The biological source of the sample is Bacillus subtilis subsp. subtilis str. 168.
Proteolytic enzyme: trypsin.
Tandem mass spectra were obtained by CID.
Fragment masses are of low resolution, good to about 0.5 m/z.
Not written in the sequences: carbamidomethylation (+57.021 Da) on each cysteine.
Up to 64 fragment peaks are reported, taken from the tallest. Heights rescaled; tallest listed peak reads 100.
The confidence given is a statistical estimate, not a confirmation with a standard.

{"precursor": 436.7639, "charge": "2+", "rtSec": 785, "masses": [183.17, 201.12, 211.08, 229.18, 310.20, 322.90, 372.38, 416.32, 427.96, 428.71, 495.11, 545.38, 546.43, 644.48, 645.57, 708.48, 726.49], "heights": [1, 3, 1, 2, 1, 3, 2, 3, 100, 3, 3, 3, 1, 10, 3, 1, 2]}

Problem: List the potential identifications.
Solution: EVVERIK
Probability correct: 99%

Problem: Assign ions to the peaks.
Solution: 416.32 -> y3; 545.38 -> y4; 644.48 -> y5; 322.90 -> y5++; 372.38 -> y6++; 229.18 -> b2; 310.20 -> b3-H2O; 708.48 -> b6-H2O; 201.12 -> a2; 427.96 -> prec-H2O++; 546.43 -> y4 isotope; 645.57 -> y5 isotope

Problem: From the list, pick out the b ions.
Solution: b2.

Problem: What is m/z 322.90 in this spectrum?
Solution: At m/z 322.90: y5++, corresponding to the last 5 residues (VERIK), charge 2+.

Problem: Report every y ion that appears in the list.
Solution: y3, y4, y5 and y6.